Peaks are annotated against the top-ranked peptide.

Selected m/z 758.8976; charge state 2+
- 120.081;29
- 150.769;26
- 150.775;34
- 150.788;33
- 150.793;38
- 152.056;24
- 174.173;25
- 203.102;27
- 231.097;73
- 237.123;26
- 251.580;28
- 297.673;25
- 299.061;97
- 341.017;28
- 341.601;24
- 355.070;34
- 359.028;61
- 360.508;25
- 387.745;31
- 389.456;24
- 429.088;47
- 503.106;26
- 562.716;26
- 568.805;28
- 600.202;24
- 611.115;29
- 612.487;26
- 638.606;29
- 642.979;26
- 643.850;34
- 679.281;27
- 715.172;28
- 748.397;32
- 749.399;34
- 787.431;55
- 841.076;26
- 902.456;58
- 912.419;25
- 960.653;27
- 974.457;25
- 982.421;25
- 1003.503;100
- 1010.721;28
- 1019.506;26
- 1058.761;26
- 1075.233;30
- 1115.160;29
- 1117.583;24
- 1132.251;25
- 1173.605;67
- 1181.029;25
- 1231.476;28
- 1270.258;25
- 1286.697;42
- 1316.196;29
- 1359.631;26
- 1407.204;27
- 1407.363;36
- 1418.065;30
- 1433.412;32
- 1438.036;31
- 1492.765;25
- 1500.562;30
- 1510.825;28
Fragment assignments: 787.431 y7, 902.456 y8 +D, 1003.503 y9 +T, 1173.605 y11 +GL, 1286.697 y12 +L, 643.850 y12++, 231.097 b2 +TE, 203.102 a2
Top hit: TELGLTDAELEGLR
Confidence: 0.90
Modifications: none; Chemical formula: C64H109N17O25; Precursor mass error: +1.7 ppm; Bond coverage: 5 of 13; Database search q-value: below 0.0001

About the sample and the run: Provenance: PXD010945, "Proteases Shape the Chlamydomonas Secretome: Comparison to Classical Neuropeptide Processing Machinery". Origin (species): Chlamydomonas reinhardtii. Sample details: material: soluble secretome of mating gametes; extract: SDS-PAGE gel slice, tryptic digest. Protein digestion was performed with trypsin. MS used: Orbitrap Fusion.